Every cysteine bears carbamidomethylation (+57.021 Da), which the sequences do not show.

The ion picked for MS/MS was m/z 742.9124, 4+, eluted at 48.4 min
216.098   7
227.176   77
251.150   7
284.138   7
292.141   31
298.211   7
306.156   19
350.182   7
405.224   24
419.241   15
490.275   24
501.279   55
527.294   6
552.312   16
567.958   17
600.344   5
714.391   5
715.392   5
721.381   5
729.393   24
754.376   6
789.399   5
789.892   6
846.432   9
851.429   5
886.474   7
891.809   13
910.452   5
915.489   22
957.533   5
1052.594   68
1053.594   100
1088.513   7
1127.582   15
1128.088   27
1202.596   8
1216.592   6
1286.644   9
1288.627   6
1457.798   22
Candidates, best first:
  LLAPAHLPQEQSQVPGHIPGALNVPWAK - possible, 60%
Precursor neutral mass: 2967.620 Da
Ions assigned: 216.098 (internal-QS), 227.176 (b2), 251.150 (y4^2+), 284.138 (internal-PW), 292.141 (internal-PGH), 298.211 (b3), 306.156 (internal-PAH), 405.224 (internal-PGHI), 419.241 (internal-PAHL), 501.279 (y4), 527.294 (b10-17^2+), 552.312 (internal-PGALNV), 600.344 (y5), 714.391 (y6), 1052.594 (y10), 1053.594 (b10-17)

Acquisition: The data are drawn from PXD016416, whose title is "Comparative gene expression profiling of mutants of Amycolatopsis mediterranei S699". Organism(s): Amycolatopsis mediterranei S699. Sample conditions: material: cells. Digestion protease: trypsin. Note that the instrument was Q Exactive.